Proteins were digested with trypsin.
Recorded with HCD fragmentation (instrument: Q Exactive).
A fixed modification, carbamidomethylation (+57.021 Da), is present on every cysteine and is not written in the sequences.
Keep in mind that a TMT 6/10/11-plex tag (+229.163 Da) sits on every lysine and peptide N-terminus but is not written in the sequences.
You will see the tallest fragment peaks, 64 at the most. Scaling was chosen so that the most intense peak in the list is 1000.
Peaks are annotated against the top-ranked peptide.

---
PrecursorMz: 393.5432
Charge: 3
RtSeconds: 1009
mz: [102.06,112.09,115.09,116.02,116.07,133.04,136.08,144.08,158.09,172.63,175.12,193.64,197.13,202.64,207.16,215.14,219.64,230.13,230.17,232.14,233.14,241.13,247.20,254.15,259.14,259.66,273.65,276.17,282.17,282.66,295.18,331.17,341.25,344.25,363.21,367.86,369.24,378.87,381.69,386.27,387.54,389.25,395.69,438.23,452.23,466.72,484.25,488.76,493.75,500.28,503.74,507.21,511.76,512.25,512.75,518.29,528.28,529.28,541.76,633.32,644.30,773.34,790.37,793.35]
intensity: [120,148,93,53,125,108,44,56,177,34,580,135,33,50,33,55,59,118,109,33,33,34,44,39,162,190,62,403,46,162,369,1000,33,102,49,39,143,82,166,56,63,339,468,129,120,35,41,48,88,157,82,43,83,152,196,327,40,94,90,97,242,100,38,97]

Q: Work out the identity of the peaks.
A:
331.17 → b(3)^2
175.12 → y(1)
395.69 → b(4)^2
276.17 → y(2)
389.25 → y(3)
518.29 → y(4)
644.30 → b(3)-NH3
158.09 → y(1)-NH3
259.14 → y(2)-NH3
500.28 → y(4)-H2O
112.09 → imm. R-NH3
193.64 → b(1)^2
102.06 → imm. E
452.23 → b(5)^2
230.17 → tag ion
133.04 → imm. C(cam)
773.34 → b(4)-NH3
633.32 → y(5)
793.35 → y(6)
529.28 → b(2)-NH3
493.75 → b(6)-H2O^2
387.54 → parent-H2O^3
273.65 → b(2)^2
386.27 → b(1)
215.14 → internal LT
790.37 → b(4)
197.13 → internal LT-H2O

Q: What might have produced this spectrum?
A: RCDELTR
ID confidence: 0.99
Other candidates: none in contention

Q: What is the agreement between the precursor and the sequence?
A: m/z calculated: 393.5432. Resulting error: +0.1 ppm.

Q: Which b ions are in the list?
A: b1, b2, b3, b4 and b5.